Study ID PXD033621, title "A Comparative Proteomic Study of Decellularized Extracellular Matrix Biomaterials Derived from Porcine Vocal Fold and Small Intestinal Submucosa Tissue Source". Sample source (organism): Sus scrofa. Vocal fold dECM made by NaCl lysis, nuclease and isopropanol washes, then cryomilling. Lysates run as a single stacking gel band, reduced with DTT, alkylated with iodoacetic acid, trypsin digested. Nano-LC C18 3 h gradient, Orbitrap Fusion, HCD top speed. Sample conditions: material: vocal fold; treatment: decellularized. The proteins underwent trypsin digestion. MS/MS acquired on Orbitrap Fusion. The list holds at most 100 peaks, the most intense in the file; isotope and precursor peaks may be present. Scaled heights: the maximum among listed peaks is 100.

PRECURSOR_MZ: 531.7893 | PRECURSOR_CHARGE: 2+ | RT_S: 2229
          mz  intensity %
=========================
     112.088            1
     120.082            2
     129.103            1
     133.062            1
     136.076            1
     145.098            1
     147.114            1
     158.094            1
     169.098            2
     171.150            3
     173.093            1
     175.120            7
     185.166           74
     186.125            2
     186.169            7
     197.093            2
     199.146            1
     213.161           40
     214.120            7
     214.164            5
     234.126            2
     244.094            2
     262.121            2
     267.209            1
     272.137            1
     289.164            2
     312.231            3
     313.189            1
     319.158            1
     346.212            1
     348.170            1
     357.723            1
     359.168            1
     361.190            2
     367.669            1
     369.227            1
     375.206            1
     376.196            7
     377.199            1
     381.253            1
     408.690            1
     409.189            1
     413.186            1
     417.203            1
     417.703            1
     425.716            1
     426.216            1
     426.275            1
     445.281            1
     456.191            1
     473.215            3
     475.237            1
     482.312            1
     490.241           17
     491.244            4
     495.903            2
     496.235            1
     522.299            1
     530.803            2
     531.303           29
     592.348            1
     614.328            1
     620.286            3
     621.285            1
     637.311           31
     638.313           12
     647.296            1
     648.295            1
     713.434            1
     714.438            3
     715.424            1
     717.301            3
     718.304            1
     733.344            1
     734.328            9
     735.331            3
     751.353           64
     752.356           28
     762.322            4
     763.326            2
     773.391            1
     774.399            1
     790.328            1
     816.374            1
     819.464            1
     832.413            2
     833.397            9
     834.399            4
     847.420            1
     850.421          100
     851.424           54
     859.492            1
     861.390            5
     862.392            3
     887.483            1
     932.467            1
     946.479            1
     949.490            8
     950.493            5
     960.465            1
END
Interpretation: LVVNFNSNR [confident, 99%]
Modified residues: none
Chemical formula: C46H75N15O14
Precursor mass error: +2.1 ppm
Neutral mass: 1061.564 Da
Ion assignments:
  112.088 Imm-R-NH3
  120.082 Imm-F
  158.094 y1-NH3
  171.150 internal VV-CO
  175.120 y1
  185.166 a2
  186.125 internal VN-CO
  186.169 a2 13C
  199.146 internal VV
  213.161 b2
  214.120 internal VN
  214.164 b2 13C
  234.126 internal NF-CO
  262.121 internal NF
  272.137 y2-NH3
  289.164 y2
  312.231 b3
  313.189 internal VVN
  319.158 y5^2
  359.168 y3-NH3
  361.190 internal VNF
  367.669 y6-NH3^2
  376.196 y3
  377.199 y3 13C
  417.203 y7-NH3^2
  417.703 y7-NH3^2 13C
  425.716 y7^2
  426.216 y7^2 13C
  426.275 b4
  473.215 y4-NH3
  490.241 y4
  491.244 y4 13C
  620.286 y5-NH3
  621.285 y5-NH3 13C
  637.311 y5
  638.313 y5 13C
  733.344 y6-H2O
  734.328 y6-NH3
  735.331 y6-NH3 13C
  751.353 y6
  752.356 y6 13C
  832.413 y7-H2O
  833.397 y7-NH3
  834.399 y7-NH3 13C
  850.421 y7
  851.424 y7 13C
  932.467 y8-NH3
  949.490 y8
  950.493 y8 13C